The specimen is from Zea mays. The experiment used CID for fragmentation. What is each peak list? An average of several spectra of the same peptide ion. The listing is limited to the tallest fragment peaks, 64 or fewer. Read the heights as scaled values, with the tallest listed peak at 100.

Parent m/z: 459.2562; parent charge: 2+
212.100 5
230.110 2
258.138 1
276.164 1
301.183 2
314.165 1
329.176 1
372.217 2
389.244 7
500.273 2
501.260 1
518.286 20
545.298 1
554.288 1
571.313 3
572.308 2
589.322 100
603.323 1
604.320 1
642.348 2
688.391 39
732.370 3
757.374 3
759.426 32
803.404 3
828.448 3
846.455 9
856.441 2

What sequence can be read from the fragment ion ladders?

With a charge of 2+, the precursor at m/z 459.2562 amounts to 916.498 Da as a neutral molecule.

We read the y series from the C-terminus, starting from water plus a proton (19.018):
y2 276.164: +257.146 = a gap that may be E + K, or R + T (this step gives no order)
y3 389.244: +113.080 = L/I
y4 518.286: +129.042 = E
y5 589.322: +71.036 = A
y6 688.391: +99.069 = V
y7 759.426: +71.035 = A
y8 846.455: +87.029 = S
Step from the final y ion to the whole peptide (MH+): 71.05 = A

b series, reading in from the N-terminus, initial value a proton (1.007):
b? 230.110: +229.103 = a gap that may be Q + T (this step gives no order)
b? 329.176: +99.066 = V

Sequence with mass gaps: ASAVAEL(257.146 Da). Read L as L or I.

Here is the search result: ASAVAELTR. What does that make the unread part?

- TR: calculated 257.149, observed 257.146
Total: 916.498 Da calculated, 916.498 Da from the precursor.

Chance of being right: 0.99
Marked peaks:
212.100 b3-H2O+
230.110 b3+
258.138 internal-SAV
276.164 y2+
301.183 a4+
314.165 internal-AEL
329.176 b4+
372.217 y3-NH3+
389.244 y3+
500.273 y4-H2O+
501.260 y4-NH3+
518.286 y4+
571.313 y5-H2O+
589.322 y5+
688.391 y6+
759.426 y7+
828.448 y8-H2O+
846.455 y8+